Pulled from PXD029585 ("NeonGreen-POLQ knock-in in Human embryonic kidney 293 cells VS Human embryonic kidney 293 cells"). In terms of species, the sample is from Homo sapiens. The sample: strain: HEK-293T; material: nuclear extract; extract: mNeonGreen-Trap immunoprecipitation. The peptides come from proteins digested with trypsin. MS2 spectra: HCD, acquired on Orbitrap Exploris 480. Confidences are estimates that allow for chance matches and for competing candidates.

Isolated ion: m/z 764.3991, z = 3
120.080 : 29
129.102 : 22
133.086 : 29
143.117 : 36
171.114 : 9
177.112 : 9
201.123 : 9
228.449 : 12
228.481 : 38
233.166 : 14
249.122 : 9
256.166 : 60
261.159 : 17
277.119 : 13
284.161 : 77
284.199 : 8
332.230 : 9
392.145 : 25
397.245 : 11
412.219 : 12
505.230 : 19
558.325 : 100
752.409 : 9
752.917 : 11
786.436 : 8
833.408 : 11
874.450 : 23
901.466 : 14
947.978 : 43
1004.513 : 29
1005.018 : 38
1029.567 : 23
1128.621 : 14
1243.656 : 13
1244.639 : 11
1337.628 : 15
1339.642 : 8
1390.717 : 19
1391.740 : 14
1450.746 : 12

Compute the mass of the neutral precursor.
Neutral mass: 2290.175 Da; formula: (m/z − 1.00728) × 3.

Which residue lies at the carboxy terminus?
Lysine (K).

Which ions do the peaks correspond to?
immonium F (120.080) | y1-H2O (129.102) | int. GI-CO (143.117) | int. GI (171.114) | int. LF-CO (233.166) | int. FE-CO (249.122) | a3 (256.166) | int. LF (261.159) | int. FE (277.119) | b3 (284.161) | int. GIL (284.199) | y3 (332.230) | int. FED (392.145) | b4 (397.245) | int. PEGK (412.219) | int. LFED (505.230) | y5 (558.325) | y13++ (752.409) | y13++ isotope (752.917) | y7 (786.436) | y15++ (874.450) | b8 (901.466) | y16++ (947.978) | y17++ (1004.513) | y17++ isotope (1005.018) | y9 (1029.567) | y10 (1128.621) | y11 (1243.656) | b12 (1390.717)

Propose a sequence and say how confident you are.
[Acetyl]-AGILFEDIFDVKDIDPEGKK
Estimated confidence: confident, 99%

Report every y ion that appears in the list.
y3, y5, y7, y9, y10, y11, y13, y15, y16 and y17.

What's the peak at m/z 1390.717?
Ion: b12. m/z: 1390.717. Corresponds to the first 12 residues (AGILFEDIFDVK), charge 1+.

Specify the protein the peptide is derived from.
DNA-directed RNA polymerases I, II, and III subunit RPABC3 (POLR2H, P52434), residues 2 to 21.